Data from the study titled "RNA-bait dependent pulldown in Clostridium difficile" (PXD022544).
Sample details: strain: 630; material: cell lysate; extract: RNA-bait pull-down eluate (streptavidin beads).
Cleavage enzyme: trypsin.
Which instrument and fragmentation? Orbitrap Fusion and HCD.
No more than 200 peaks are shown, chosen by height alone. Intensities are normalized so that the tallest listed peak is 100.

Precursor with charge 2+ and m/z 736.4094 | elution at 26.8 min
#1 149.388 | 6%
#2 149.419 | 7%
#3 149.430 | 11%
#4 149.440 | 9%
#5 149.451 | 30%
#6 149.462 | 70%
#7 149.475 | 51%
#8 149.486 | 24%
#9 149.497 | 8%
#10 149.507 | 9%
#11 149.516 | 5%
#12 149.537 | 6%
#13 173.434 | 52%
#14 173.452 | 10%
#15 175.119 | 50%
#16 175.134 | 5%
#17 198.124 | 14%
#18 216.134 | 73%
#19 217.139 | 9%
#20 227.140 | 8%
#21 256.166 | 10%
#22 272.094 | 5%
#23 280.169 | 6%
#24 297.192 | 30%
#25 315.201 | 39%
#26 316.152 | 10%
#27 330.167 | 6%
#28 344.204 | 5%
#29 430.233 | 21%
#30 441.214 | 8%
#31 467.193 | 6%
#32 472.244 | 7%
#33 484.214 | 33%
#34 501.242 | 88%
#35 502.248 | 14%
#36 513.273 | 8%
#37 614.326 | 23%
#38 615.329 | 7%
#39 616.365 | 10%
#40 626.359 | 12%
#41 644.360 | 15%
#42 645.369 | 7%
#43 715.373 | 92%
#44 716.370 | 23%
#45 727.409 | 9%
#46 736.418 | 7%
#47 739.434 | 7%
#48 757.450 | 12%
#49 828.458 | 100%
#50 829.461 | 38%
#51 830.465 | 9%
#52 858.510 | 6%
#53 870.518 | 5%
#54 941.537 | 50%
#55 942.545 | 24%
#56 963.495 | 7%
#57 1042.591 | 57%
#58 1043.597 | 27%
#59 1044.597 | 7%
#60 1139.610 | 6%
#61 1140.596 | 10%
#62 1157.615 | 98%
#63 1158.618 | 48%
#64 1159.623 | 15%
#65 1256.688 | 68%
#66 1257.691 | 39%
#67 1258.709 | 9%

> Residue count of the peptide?
It has 13 residues.

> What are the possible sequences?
{"SKVDTLITIPNDR": "99%"}

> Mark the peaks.
175.119	y1
198.124	b2-H2O
216.134	b2
217.139	b2 M+1
297.192	b3-H2O
315.201	b3
316.152	int(VDT)
330.167	int(DTL)
430.233	b4
484.214	y4-NH3
501.242	y4
502.248	y4 M+1
513.273	b5-H2O
614.326	y5
615.329	y5 M+1
616.365	a6
626.359	b6-H2O
644.360	b6
645.369	b6 M+1
715.373	y6
727.409	prec-H2O 2+
739.434	b7-H2O
757.450	b7
828.458	y7
829.461	y7 M+1
830.465	y7 M+2
941.537	y8
942.545	y8 M+1
1042.591	y9
1043.597	y9 M+1
1044.597	y9 M+2
1139.610	y10-H2O
1140.596	y10-NH3
1157.615	y10
1158.618	y10 M+1
1159.623	y10 M+2
1256.688	y11
1257.691	y11 M+1

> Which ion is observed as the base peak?
Ion y7 is the peak at m/z 828.458: the last 7 residues (ITIPNDR), charge 1+.

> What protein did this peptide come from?
Cell division protein FtsZ (ftsZ, Q182X9), residues 157 to 169.

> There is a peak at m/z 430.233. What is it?
The ion b4 gives the peak at m/z 430.233; it corresponds to the first 4 residues (SKVD), charge 1+.

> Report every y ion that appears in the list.
y1, y4, y5, y6, y7, y8, y9, y10 and y11.